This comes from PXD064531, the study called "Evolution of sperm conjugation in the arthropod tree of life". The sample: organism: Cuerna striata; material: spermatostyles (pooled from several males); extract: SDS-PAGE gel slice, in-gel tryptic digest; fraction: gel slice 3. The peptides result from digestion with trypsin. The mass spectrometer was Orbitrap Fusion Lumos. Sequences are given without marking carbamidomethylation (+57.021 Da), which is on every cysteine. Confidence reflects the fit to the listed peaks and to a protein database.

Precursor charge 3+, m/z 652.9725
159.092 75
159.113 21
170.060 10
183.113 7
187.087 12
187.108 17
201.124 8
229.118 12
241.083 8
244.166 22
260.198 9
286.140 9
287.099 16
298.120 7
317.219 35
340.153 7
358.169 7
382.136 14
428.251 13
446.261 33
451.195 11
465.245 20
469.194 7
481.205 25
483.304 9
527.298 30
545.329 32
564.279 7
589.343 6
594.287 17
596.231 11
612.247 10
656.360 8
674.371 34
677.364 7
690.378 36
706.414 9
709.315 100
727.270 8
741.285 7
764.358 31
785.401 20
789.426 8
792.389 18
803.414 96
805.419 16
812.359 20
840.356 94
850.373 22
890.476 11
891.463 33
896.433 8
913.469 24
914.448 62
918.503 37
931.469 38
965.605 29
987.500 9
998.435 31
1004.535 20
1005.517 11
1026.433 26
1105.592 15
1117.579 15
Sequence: LDVHEDMWQEEVEGLK, probability 0.99
Formula: C85H129N21O30S
Theoretical neutral mass: 1955.8935 Da
Precursor error: +1.1 ppm
Precursor neutral mass: 1955.896 Da
What each peak is: 159.092 = immonium W | 159.113 = y3^2 | 201.124 = a2 | 229.118 = b2 | 260.198 = y2 | 286.140 = internal VEG | 317.219 = y3 | 382.136 = internal HED | 428.251 = y4-H2O | 446.261 = y4 | 465.245 = b4 | 481.205 = internal DVHE | 545.329 = y5 | 594.287 = b5 | 656.360 = y6-H2O | 674.371 = y6 | 709.315 = b6 | 785.401 = y7-H2O | 803.414 = y7 | 812.359 = a7 | 840.356 = b7 | 913.469 = y8-H2O | 914.448 = y8-NH3 | 931.469 = y8 | 998.435 = a8 | 1026.433 = b8
Another precursor seems to contribute: GNDVLDTGFPIR [z=2] - 287.099 = b3 | 589.343 = y5 | 805.419 = y7 | 918.503 = y8